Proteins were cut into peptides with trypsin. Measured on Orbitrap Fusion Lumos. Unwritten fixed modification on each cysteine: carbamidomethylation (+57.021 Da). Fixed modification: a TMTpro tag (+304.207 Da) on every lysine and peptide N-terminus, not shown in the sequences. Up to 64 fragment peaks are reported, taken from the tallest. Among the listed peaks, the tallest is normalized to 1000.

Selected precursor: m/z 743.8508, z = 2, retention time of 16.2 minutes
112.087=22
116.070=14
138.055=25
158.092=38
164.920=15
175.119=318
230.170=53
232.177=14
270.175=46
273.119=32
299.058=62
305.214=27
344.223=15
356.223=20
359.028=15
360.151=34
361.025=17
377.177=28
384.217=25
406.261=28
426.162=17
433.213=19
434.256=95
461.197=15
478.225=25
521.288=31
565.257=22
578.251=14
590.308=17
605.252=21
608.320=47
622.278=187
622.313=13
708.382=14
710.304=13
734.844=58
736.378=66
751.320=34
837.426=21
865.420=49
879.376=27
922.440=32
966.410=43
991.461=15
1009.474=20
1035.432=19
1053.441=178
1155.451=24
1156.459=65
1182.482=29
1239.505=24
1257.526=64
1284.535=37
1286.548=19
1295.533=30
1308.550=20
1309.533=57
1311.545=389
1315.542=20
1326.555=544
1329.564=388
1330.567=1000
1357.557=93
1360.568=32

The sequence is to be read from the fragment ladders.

Precursor at m/z 743.8508 and 2+, hence neutral mass 1485.687 Da.

The y series is read from the C-terminus and starts from water plus a proton (19.018):
y1 175.119: +156.101 = R
y3 377.177: +202.058 = perhaps A + M, or D + S (order unknown)
y4 478.225: +101.048 = T
y5 565.257: +87.032 = S
y6 622.278: +57.021 = G
y7 751.320: +129.042 = E
y8 879.376: +128.056 = Q
y9 966.410: +87.034 = S
y10 1053.441: +87.031 = S
From the final y ion to the full peptide (MH+): 433.25 = E with the terminal +304.21

b fragments, read from the N-terminus, starting with one proton (1.007):
b1 434.256: +433.249 = E with the terminal +304.21
b2 521.288: +87.032 = S
b3 608.320: +87.032 = S
b4 736.378: +128.058 = Q
b5 865.420: +129.042 = E
b6 922.440: +57.020 = G
b7 1009.474: +87.034 = S

Result: ESSQEGST{202.058}R, incomplete where a mass is shown.

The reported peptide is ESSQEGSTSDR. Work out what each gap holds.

202.058 = SD (calculated 202.059)
The peptide's calculated mass is 1485.687 Da.

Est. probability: 99%
Annotated peaks: 175.12 (y(1)); 377.18 (y(3)); 478.23 (y(4)); 565.26 (y(5)); 622.28 (y(6)); 751.32 (y(7)); 879.38 (y(8)); 966.41 (y(9)); 1053.44 (y(10)); 434.26 (b(1)); 521.29 (b(2)); 608.32 (b(3)); 736.38 (b(4)); 865.42 (b(5)); 922.44 (b(6)); 1009.47 (b(7)); 158.09 (y(1)-NH3); 273.12 (y(2)-NH3); 360.15 (y(3)-NH3); 461.20 (y(4)-NH3); 605.25 (y(6)-NH3); 1035.43 (y(10)-H2O); 590.31 (b(3)-H2O); 991.46 (b(7)-H2O); 406.26 (a(1)); 708.38 (a(4)); 837.43 (a(5)); 734.84 (parent-H2O++); 112.09 (imm R-NH3); 305.21 (cleaved tag)